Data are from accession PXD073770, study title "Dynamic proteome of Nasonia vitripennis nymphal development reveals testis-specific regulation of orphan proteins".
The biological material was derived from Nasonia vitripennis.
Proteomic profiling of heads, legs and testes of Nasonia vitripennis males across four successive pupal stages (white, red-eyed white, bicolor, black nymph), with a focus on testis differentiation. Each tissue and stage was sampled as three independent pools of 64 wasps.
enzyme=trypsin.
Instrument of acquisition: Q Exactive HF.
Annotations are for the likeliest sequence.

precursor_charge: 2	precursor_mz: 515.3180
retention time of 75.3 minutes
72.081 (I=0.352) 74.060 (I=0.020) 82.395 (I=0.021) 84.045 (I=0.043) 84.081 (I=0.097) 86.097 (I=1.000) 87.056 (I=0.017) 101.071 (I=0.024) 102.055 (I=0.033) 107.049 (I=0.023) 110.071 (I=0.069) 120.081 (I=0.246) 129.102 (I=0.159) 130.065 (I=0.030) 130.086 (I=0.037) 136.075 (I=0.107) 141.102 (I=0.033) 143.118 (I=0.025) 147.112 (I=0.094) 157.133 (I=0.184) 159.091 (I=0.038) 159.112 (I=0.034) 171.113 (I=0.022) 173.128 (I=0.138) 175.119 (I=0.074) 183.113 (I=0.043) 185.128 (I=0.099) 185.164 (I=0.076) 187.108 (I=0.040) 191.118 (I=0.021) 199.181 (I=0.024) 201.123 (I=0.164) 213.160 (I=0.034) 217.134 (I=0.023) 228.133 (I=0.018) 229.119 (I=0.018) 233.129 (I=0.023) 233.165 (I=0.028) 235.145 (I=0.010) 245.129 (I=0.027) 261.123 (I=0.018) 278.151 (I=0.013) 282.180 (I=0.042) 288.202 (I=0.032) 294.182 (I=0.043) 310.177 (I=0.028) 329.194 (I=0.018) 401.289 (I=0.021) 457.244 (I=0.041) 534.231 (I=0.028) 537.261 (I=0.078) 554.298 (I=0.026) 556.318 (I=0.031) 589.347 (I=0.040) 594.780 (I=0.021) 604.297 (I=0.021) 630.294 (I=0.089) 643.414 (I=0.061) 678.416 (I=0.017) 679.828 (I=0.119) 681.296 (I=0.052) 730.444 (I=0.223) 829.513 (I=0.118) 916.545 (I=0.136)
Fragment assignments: {"175.119": "y1 +R", "288.202": "y2 +L", "401.289": "y3 +I", "643.414": "y5 +EL", "730.444": "y6 +S", "829.513": "y7 +V", "916.545": "y8 +S", "201.123": "b2 +IS", "183.113": "b2-H2O", "282.180": "b3-H2O", "173.128": "a2", "159.112": "internal SV-CO", "187.108": "internal SV", "72.081": "Imm-V", "84.045": "Imm-E-H2O", "86.097": "Imm-L/I", "102.055": "Imm-E"}
Peptide candidates:
  ISVSELILR - confident, 99%
Elemental formula: C46H84N12O14; Monoisotopic mass: 1028.6230 Da; Error: -1.5 ppm; Bonds covered: 7 of 8; Source protein: Clustered mitochondria protein homolog (A0A7M7GCA3); Observed mass: 1028.621 Da